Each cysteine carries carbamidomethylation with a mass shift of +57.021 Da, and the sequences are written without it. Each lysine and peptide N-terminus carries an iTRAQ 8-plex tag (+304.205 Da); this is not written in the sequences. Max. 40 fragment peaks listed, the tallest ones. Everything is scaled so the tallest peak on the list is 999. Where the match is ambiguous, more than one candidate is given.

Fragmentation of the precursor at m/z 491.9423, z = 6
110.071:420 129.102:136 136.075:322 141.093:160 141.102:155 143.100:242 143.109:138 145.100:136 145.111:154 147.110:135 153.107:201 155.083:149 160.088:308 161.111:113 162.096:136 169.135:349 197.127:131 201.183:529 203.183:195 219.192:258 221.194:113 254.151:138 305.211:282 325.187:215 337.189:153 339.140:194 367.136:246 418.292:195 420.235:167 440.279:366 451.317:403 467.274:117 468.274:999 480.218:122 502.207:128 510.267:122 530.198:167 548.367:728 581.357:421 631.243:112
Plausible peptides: {"YIPVQQGPVGVNVTYGGDHIPK": "about even, 60%"}
Neutral mass: 2945.610 Da
Fragment ions:
- 451.317: y1
- 548.367: y2
- 468.274: b1
- 581.357: b2
- 440.279: a1
- 254.151: int. GPV
- 325.187: int. PVQ
- 367.136: int. GGDH
- 510.267: int. PVQQG
- 110.071: imm(H)
- 136.075: imm(Y)
- 305.211: intact tag

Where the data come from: In terms of species, the sample is from Mus musculus. Conditions of this sample: material: cultured fibroblast cells; time: 24 h treatment; medium: DMEM with 10% fetal bovine serum; mixed in run: normal NIH-3T3 and Ras-transformed NIH-3T3 cells treated with vehicle (DMSO), geldanamycin, PU-H71 or pochoxime A. For digestion, trypsin was used. Analysis was carried out on TripleTOF 5600.